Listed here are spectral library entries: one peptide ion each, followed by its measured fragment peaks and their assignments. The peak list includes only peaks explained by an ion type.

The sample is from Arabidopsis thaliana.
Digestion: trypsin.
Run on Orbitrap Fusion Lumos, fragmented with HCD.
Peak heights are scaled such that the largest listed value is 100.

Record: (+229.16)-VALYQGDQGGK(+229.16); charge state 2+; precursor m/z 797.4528
230.171 / 100 = tag ion; 301.245 / 26 = a1; 329.240 / 51 = b1;
372.282 / 7 = a2; 376.278 / 23 = y1; 400.278 / 52 = b2;
433.300 / 18 = y2; 485.367 / 8 = a3; 490.322 / 25 = y3;
513.363 / 37 = b3; 601.355 / 14 = y4-NH3; 618.382 / 44 = y4;
676.427 / 24 = b4; 776.492 / 8 = a5; 788.452 / 8 = parent-H2O 2+;
788.951 / 9 = parent-NH3 2+; 790.432 / 38 = y6; 804.489 / 16 = b5;
901.469 / 8 = y7-NH3; 918.493 / 18 = y7; 976.539 / 35 = b7;
1081.556 / 24 = y8; 1104.587 / 7 = b8; 1194.641 / 20 = y9;
1265.679 / 40 = y10
Confidence in the match: 0.99

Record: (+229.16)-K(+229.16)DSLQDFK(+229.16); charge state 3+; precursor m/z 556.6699
230.171 / 57 = tag ion; 351.732 / 100 = b2 2+; 376.277 / 51 = y1;
395.248 / 30 = b3 2+; 451.791 / 23 = b4 2+; 515.820 / 31 = b5 2+;
523.346 / 66 = y2; 550.667 / 18 = parent-H2O 3+; 550.999 / 31 = parent-NH3 3+;
573.334 / 76 = b6 2+; 638.373 / 30 = y3; 646.869 / 8 = b7 2+;
702.457 / 8 = b2; 766.432 / 20 = y4; 879.517 / 9 = y5;
966.548 / 34 = y6
Confidence in the match: 0.99